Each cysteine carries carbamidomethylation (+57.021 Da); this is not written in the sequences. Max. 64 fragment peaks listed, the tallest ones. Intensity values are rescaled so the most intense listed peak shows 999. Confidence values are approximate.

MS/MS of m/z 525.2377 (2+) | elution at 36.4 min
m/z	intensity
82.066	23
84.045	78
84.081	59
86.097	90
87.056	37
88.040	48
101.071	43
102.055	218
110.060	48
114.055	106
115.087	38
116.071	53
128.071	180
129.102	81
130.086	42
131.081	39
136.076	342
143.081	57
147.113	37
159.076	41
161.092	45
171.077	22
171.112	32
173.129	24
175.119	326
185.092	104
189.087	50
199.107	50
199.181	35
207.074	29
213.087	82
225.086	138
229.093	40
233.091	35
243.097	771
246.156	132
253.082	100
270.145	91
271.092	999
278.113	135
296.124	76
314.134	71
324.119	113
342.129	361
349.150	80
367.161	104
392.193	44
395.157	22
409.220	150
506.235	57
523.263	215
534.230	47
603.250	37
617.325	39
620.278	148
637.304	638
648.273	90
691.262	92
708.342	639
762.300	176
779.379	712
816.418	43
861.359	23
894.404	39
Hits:
1. [Delta:H(2)C(2)]-EDAANNYAR | 90%
PTMs: an acetaldehyde adduct on the N-terminus
Monoisotopic mass: 1048.4574 Da
Intensity explained: 76%
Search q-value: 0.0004
Order not fixed by the main ion series: none
Matched peaks:
y1: 175.119
y2: 246.156
y3: 409.220
y4: 523.263
y5: 637.304
y6: 708.342
y7: 779.379
y8: 894.404
b2: 271.092
b3: 342.129
y3-NH3: 392.193
y4-NH3: 506.235
y5-NH3: 620.278
b2-H2O: 253.082
b3-H2O: 324.119
b4-H2O: 395.157
a1: 128.071
a2: 243.097
a3: 314.134
internal-AA-CO: 115.087
internal-AA: 143.081
internal-NN: 229.093
internal-NY: 278.113
internal-NYA: 349.150
imm. E-H2O: 84.045
imm. N: 87.056
imm. D: 88.040
imm. E: 102.055
imm. Y: 136.076

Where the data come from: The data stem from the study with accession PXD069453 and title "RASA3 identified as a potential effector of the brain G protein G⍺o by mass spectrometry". Biological source: Mus musculus. The sample: material: whole brain lysate immunoprecipitate; treatment: control IgG IP; extract: gel plug in-gel tryptic digest. Proteins were digested with trypsin. Instrument = Q Exactive Plus.